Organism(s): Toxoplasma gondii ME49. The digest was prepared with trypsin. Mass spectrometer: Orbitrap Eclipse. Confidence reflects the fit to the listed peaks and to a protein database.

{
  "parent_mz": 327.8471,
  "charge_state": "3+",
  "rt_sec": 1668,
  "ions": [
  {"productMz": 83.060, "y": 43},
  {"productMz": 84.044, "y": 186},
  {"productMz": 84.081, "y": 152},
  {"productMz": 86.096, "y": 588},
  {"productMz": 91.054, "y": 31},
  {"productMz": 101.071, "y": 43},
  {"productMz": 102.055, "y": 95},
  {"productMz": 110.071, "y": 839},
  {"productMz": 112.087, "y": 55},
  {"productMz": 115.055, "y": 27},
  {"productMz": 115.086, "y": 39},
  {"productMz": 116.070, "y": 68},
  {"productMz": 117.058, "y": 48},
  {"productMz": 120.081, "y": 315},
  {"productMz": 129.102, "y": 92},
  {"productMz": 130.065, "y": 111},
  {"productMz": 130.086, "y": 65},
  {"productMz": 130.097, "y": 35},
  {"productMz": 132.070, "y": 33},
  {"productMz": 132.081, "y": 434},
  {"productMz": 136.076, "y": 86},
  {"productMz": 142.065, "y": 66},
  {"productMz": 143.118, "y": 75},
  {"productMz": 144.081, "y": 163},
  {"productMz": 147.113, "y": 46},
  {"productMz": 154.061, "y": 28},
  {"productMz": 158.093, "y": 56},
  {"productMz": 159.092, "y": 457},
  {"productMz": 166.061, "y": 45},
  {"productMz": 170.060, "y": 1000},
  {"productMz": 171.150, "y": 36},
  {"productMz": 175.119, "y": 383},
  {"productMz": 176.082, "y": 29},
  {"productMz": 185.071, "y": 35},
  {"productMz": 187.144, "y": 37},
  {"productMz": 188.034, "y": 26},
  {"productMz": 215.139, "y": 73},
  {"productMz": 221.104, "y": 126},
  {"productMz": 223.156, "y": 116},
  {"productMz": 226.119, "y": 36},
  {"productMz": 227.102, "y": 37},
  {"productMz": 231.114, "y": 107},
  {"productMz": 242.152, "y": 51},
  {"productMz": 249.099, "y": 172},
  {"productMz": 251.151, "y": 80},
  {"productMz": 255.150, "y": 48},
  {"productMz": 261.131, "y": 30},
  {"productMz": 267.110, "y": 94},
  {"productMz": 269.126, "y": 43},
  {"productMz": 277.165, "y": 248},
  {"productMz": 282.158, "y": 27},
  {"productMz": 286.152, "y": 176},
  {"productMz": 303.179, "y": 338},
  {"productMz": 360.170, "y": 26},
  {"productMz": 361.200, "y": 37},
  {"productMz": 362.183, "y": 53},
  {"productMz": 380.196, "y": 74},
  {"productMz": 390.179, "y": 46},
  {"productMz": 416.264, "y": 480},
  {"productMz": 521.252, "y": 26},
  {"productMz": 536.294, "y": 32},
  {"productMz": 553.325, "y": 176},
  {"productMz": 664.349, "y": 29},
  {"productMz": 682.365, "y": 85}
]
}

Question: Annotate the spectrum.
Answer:
ion	m/z
y1 +R	175.119
y2 +Q	303.179
y3 +I	416.264
y4 +H	553.325
y4^2	277.165
y5 +E	682.365
y1-17	158.093
y2-17	286.152
y4-17	536.294
y5-18	664.349
b2-18	282.158
internal HI-28	223.156
internal IQ	242.152
internal EH-18	249.099
internal HI	251.151
internal EH	267.110
internal LEH-18	362.183
internal LEH	380.196
immonium E-18	84.044
immonium L/I	86.096
immonium Q	101.071
immonium E	102.055
immonium H	110.071
immonium R-17	112.087
immonium W	159.092

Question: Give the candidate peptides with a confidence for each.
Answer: WLEHIQR, almost certain, 99%

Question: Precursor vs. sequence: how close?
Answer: Theoretical m/z = 327.8470, thus error = +0.3 ppm.

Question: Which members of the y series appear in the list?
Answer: y1, y2, y3, y4 and y5.

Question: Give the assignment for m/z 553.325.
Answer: At m/z 553.325: y4, corresponding to the last 4 residues (HIQR), charge 1+.

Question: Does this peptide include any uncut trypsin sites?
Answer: Missed cleavages: none.